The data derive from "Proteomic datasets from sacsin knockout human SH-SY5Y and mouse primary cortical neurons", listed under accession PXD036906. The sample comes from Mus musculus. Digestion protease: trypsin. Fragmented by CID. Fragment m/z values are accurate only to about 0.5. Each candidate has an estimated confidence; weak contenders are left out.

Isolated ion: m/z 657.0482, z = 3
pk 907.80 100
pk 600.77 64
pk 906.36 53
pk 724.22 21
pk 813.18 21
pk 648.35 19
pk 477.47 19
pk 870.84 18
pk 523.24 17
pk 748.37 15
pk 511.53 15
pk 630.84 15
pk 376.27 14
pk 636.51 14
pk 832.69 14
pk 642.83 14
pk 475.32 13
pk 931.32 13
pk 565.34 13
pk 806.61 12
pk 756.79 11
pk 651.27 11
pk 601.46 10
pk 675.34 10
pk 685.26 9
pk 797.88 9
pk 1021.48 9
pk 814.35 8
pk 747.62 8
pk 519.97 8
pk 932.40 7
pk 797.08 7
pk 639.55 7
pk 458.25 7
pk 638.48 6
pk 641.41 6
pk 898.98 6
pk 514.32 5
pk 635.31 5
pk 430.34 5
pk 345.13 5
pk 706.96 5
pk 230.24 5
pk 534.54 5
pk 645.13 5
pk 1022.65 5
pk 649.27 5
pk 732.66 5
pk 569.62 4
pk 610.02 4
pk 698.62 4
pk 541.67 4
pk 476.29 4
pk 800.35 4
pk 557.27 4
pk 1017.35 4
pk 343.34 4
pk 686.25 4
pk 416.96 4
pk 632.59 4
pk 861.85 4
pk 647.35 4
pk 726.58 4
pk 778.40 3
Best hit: [TMT6plex]-DIVQFVPFRDFK[TMT6plex] (prob. 99%)
Modified residues: a TMT 6/10/11-plex tag on the N-terminus and a TMT 6/10/11-plex tag on K12
Precursor error: -0.6 ppm
Share of listed intensity explained: 27%
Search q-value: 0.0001
From protein: Copine-6 (Cpne6, Q9Z140)
Location: 500-511
Taxon: Mus musculus
Measured neutral mass: 1968.123 Da
Order taken from the database: F5-V6, P7-R9
Ions assigned:
b1 345.13
y1 376.27
b2 458.25
y6++ 519.97
y2 523.24
b3 557.27
y3 638.48
y8++ 642.83
precursor-H2O+++ 651.27
b4 685.26
b4 M+1 686.25
y9++ 706.96
b10++ 724.22
y10++ 756.79
b11++ 797.88
y11++ 813.18
b6 931.32
b6 M+1 932.40
y6-NH3 1021.48
y6-NH3 M+1 1022.65